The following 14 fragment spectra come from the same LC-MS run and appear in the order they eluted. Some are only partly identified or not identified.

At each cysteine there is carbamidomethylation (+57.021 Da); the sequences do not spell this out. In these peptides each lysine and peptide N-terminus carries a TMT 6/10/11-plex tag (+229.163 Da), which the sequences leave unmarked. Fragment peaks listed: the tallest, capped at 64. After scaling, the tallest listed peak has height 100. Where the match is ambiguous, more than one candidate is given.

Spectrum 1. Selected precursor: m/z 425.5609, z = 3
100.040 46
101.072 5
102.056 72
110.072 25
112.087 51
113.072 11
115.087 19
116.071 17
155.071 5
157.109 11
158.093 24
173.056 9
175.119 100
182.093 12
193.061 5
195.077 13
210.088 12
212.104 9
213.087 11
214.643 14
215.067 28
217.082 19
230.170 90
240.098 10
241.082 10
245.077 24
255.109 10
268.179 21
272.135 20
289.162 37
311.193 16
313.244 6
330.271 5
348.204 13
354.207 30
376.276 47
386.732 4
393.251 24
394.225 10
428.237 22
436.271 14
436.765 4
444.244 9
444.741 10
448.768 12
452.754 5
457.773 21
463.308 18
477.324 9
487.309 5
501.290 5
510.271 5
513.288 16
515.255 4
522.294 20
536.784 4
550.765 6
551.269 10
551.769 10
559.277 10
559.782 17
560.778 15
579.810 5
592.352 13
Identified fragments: none
Putative peptide: not identified

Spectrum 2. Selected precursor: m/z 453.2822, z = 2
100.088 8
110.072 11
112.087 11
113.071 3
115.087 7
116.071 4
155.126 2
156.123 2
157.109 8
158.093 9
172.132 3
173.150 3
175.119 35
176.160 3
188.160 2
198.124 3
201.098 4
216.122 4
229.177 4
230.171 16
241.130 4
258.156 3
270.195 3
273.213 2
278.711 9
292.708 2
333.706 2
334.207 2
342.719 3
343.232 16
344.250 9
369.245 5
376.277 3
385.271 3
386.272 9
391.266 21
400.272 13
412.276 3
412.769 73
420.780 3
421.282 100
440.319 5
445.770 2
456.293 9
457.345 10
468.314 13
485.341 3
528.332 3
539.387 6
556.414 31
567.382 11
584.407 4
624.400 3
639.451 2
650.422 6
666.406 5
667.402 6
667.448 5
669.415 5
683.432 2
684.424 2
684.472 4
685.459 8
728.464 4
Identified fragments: none
Putative peptide: unassigned

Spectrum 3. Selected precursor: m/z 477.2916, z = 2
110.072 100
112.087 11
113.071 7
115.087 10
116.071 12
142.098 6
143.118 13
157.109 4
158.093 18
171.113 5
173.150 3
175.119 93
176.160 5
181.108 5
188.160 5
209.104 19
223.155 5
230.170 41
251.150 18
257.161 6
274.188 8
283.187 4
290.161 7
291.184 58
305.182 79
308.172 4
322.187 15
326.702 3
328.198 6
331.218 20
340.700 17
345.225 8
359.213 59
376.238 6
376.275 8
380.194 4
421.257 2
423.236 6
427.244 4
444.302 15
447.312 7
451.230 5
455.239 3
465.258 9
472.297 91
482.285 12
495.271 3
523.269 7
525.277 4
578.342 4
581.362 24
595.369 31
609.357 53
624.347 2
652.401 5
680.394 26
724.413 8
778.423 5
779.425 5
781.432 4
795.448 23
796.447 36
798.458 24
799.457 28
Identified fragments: none
Putative peptide: unknown

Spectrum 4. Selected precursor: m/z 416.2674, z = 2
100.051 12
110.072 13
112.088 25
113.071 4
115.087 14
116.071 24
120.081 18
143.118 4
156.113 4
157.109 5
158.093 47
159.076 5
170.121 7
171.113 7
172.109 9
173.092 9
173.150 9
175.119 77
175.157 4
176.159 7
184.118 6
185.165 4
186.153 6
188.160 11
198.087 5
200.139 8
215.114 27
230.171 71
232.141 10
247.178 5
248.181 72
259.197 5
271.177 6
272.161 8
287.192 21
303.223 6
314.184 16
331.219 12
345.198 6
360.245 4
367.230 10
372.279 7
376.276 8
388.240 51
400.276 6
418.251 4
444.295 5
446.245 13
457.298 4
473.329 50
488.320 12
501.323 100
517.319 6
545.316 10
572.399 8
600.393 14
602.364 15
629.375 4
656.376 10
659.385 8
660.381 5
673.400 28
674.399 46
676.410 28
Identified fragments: none
Putative peptide: no peptide assigned

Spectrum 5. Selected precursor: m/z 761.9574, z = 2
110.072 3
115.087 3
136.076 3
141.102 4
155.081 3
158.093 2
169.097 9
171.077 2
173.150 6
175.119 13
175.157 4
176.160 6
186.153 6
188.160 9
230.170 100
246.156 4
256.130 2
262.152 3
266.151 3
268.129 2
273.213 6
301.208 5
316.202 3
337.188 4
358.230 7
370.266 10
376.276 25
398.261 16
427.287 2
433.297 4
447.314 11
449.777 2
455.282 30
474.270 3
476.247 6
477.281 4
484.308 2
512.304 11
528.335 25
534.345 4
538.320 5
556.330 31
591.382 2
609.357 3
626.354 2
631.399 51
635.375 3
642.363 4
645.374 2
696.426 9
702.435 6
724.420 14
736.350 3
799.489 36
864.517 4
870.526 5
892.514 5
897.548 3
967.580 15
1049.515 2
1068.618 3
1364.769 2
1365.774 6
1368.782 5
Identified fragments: none
Putative peptide: none found

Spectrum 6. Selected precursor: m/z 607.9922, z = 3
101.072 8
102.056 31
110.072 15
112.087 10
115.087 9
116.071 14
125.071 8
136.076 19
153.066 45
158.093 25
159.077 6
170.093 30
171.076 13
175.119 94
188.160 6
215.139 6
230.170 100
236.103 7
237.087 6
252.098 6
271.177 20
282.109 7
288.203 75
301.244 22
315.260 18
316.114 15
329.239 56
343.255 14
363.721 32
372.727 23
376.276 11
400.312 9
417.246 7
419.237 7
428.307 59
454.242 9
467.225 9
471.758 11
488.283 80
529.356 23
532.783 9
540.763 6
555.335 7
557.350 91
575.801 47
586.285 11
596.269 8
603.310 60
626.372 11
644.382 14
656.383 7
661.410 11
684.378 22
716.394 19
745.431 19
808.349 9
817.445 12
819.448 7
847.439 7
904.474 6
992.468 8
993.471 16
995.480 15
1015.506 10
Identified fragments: none
Putative peptide: unknown

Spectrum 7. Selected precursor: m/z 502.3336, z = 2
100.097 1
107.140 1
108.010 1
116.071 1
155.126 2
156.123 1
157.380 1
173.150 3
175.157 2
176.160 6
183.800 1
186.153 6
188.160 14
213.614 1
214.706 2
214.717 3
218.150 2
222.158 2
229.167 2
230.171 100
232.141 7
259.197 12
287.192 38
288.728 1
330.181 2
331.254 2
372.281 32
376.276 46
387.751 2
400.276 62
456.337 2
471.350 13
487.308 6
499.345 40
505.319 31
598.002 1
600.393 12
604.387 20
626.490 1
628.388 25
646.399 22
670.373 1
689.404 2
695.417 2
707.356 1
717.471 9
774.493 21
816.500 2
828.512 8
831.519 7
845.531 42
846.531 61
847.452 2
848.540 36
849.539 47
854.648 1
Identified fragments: none
Putative peptide: none found

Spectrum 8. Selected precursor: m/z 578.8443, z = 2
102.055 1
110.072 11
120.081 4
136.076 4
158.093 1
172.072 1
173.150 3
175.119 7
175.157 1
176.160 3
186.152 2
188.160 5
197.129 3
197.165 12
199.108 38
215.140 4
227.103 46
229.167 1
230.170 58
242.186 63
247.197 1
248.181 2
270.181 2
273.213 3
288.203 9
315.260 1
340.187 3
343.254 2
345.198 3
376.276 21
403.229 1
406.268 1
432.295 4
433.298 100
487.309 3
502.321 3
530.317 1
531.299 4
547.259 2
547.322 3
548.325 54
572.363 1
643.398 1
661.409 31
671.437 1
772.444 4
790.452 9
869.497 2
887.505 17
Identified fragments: none
Putative peptide: none found

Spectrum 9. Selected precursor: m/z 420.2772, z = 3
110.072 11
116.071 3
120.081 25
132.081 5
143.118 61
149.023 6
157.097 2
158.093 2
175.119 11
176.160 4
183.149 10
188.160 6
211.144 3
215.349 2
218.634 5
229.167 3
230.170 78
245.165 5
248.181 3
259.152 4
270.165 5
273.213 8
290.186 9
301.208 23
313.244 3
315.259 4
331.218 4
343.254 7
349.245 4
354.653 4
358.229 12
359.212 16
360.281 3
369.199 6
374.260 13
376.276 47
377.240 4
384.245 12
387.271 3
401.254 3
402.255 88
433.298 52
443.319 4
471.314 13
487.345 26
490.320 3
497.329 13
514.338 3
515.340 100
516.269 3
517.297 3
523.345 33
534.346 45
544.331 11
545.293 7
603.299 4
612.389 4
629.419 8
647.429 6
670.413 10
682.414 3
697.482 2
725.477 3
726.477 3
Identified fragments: none
Putative peptide: no confident match

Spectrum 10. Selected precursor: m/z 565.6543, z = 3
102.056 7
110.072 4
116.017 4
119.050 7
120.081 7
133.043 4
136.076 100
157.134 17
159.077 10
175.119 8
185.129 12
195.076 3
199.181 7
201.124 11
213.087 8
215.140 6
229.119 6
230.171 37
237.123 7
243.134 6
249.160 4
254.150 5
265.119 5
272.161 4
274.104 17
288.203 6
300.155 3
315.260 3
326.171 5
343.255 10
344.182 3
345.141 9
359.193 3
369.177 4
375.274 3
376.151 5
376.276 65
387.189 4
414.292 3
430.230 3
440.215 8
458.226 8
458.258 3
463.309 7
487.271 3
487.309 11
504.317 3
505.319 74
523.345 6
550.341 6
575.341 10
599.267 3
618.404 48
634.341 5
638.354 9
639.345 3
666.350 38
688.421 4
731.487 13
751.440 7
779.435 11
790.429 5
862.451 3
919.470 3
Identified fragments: none
Putative peptide: none found

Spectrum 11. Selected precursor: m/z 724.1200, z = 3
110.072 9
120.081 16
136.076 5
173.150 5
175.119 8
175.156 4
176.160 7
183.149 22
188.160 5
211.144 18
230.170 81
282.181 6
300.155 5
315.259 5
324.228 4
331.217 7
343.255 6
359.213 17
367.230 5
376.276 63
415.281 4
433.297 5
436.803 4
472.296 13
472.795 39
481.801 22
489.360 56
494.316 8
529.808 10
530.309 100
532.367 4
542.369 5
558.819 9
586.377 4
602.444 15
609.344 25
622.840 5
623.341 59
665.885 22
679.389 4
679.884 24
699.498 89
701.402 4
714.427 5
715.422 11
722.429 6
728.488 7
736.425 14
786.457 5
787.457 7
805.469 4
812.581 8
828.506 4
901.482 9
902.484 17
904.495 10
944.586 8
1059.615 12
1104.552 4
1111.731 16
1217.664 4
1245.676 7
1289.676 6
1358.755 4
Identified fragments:
mz,ion
376.28,y1 +K
489.36,y2 +L
602.44,y3 +I
699.50,y4 +P
812.58,y5 +L
1111.73,y8 +GEL
359.21,b1 +E
472.30,b2 +L
415.28,b3^2+ +K
944.59,b4 +D
472.80,b4^2+
679.39,b8^2+
331.22,a1
300.16,int GEL
324.23,int LLP
586.38,int LKD
230.17,tag ion
Putative peptide: ELKDNGELLPILK via the M+1 peak
Confidence: 90%
Theoretical neutral mass: 2168.3389 Da
Explained intensity: 44%

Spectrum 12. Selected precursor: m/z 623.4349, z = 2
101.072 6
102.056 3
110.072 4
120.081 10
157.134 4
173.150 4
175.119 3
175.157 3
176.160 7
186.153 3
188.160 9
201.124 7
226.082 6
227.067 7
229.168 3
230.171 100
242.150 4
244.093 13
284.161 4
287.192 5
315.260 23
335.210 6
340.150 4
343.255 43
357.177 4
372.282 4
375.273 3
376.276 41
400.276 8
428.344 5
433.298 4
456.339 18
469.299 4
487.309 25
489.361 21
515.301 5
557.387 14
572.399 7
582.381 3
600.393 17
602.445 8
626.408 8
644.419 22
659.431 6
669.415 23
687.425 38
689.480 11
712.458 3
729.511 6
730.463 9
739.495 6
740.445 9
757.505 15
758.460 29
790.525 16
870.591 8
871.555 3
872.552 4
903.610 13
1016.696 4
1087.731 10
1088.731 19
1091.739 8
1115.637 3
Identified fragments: none
Putative peptide: not identified

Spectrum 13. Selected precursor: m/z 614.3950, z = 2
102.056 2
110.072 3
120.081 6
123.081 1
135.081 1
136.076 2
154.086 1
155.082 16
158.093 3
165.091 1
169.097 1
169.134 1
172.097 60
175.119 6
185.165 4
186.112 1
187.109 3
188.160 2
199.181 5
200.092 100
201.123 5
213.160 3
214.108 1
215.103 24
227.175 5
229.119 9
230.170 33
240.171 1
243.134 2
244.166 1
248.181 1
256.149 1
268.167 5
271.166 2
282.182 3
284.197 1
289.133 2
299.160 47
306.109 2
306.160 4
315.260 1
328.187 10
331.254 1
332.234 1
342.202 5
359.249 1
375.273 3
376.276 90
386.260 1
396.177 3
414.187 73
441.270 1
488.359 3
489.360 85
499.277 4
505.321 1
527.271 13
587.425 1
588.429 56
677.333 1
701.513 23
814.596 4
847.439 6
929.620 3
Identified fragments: none
Putative peptide: not identified

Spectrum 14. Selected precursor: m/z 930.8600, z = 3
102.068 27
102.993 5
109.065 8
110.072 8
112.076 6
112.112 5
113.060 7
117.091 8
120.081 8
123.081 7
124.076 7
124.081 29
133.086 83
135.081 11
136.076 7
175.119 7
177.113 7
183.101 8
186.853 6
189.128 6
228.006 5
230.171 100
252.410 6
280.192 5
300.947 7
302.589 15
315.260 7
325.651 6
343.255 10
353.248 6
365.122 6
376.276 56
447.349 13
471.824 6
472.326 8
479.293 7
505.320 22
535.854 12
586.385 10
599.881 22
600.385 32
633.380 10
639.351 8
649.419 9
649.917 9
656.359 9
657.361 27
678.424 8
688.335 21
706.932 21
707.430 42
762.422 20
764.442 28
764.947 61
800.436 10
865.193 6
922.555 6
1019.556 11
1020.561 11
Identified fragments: none
Putative peptide: no confident match

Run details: Sample origin: Mus musculus. Recorded for this sample: material: skeletal muscle. Protein cleavage by trypsin. Analysis was carried out on Q Exactive HF.